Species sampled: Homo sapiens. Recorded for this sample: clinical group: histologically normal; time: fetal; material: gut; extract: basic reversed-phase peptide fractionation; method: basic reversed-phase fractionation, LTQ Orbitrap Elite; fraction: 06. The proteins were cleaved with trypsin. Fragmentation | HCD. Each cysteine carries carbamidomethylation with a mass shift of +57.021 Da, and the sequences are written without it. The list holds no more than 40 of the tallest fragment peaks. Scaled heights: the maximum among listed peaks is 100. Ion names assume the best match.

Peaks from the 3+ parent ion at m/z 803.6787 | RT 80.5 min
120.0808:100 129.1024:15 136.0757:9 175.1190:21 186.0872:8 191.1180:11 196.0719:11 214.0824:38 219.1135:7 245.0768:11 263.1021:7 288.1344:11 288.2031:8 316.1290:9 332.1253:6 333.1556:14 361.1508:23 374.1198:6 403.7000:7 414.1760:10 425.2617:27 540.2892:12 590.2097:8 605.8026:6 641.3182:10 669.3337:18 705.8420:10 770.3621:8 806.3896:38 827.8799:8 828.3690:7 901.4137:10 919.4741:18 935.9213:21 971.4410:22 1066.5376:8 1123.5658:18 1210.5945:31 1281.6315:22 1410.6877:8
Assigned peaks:
120.0808  Imm-F
175.1190  y1
191.1180  internal AF-28
219.1135  internal AF
245.0768  internal DE
263.1021  internal FD
288.2031  y2
374.1198  internal DEE
403.7000  y6(2+)
425.2617  y3
540.2892  y4
590.2097  b5-18
605.8026  y10(2+)
641.3182  y11(2+)
669.3337  y5
705.8420  y12(2+)
770.3621  y13(2+)
806.3896  y6
827.8799  y14(2+)
901.4137  y15(2+)
919.4741  y7
1066.5376  y8
1123.5658  y9
1210.5945  y10
1281.6315  y11
1410.6877  y12
Leading candidate: [+43.0058]-N[+0.9840]AFACFDEEASGFIHEDHLR
Conf.: 0.95
Modified residues: carbamylation on the N-terminus and deamidation on N1 | Elemental formula: C104H145N29O36S | Precursor error: +0.6 ppm | Bonds covered: 15 of 19 | Source protein: Myosin regulatory light polypeptide 9 (MYL9, P24844) | Location: 105-124 | Organism: Homo sapiens | Neutral mass: 2408.014 Da | Residues the ladder does not order: N1-C5